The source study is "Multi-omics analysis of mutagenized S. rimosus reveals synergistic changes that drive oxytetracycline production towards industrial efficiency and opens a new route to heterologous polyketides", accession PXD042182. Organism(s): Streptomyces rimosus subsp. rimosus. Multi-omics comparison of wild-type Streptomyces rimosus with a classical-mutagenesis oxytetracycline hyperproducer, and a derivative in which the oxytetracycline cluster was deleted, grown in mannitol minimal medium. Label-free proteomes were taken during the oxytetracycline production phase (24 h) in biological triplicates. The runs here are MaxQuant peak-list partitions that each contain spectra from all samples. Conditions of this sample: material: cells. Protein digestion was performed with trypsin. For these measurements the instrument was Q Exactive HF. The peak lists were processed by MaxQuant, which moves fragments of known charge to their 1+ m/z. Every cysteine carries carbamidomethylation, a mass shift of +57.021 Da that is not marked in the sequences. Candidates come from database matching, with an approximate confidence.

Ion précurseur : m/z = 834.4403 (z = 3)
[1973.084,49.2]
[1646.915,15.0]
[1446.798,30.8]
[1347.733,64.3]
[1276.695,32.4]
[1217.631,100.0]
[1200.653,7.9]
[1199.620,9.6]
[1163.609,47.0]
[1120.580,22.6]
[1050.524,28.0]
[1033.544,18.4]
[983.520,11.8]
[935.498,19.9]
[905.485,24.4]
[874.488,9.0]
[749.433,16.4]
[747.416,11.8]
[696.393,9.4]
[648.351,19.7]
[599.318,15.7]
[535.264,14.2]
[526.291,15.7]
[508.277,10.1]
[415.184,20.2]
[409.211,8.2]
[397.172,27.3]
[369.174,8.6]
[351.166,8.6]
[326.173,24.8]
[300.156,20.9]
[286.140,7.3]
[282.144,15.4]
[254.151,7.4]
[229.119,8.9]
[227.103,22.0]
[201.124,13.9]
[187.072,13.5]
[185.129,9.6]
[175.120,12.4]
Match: LADLWLDGVTSLPSGAGTVLSWSR (prob. 99%)
Modifications: none
Chemical formula: C113H177N29O35
Bond coverage: 12 of 23
From protein: Hydrolase (SRIMR7_13515, A0ABY3YZ94)
Measured neutral mass: 2500.299 Da
What each peak is:
175.12  y1
185.13  b2
282.14  b3-H2O
286.14  internal LDG
300.16  b3
535.26  y4
599.32  b5
648.35  y5
747.42  y6
905.49  y8
983.52  b9
1033.54  y10
1120.58  y11
1199.62  y12-H2O
1217.63  y12